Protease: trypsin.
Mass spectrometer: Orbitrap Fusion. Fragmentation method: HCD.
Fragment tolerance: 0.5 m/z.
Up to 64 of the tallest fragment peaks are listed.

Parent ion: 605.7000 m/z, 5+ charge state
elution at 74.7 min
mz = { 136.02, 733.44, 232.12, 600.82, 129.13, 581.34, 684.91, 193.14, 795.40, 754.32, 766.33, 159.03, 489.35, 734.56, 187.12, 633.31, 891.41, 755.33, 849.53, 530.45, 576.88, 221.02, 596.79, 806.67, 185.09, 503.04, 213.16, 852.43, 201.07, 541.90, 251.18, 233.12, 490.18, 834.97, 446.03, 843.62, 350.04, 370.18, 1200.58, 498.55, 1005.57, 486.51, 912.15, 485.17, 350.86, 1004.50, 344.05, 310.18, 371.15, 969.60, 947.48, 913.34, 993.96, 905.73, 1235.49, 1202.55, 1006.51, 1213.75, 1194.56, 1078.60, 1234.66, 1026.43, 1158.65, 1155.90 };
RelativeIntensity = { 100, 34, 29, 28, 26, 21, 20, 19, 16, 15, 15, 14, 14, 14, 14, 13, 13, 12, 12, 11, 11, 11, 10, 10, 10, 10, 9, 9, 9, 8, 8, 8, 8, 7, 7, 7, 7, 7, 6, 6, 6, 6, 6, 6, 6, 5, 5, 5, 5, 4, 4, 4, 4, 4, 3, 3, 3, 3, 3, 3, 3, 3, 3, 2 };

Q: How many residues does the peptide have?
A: It has 27 residues.

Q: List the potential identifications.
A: AGYGEYSEDVHLHTPPAPVLHFFLDGR - very strong

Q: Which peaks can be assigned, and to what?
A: 129.13 b2, 136.02 immonium Y, 232.12 y2, 489.35 y13(3+), 503.04 y8(2+), 684.91 y12(2+), 733.44 y13(2+), 754.32 y6, 795.40 y21(3+), 852.43 y15(2+), 891.41 y7, 1004.50 y8, 1200.58 y10

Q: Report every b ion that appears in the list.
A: b2.

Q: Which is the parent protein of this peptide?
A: Tripartite motif-containing protein 46 (Trim46, Q7TNM2), residues 512 to 538.

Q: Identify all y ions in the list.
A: y2, y6, y7, y8, y10, y12, y13, y15 and y21.

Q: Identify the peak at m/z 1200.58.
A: What appears at m/z 1200.58 is y10, namely the last 10 residues (PVLHFFLDGR), charge 1+.